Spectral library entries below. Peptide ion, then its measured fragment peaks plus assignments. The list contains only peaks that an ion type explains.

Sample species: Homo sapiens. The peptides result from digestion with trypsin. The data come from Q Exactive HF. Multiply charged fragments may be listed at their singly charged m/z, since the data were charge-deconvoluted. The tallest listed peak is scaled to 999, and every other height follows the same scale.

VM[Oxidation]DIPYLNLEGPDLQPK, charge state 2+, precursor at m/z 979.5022
productMz 362.137 | intensity 999 | label b3; productMz 1483.778 | intensity 542 | label y13; productMz 247.110 | intensity 367 | label b2; productMz 447.227 | intensity 290 | label a4; productMz 754.408 | intensity 274 | label y7; productMz 244.164 | intensity 176 | label y2;
productMz 263.069 | intensity 171 | label int M[Oxidation]D; productMz 1110.573 | intensity 154 | label y10; productMz 883.447 | intensity 149 | label y8; productMz 261.123 | intensity 103 | label int PY; productMz 298.139 | intensity 100 | label b3-CH4SO; productMz 376.152 | intensity 95 | label int M[Oxidation]DI;
productMz 233.128 | intensity 91 | label int PY-CO; productMz 475.220 | intensity 85 | label b4; productMz 697.387 | intensity 80 | label y6; productMz 355.197 | intensity 73 | label y3-NH3; productMz 488.251 | intensity 62 | label int PYLN; productMz 996.527 | intensity 60 | label y9;
productMz 485.306 | intensity 54 | label y4; productMz 228.135 | intensity 45 | label int LN; productMz 183.113 | intensity 39 | label b2-CH4SO
Conf.: 99%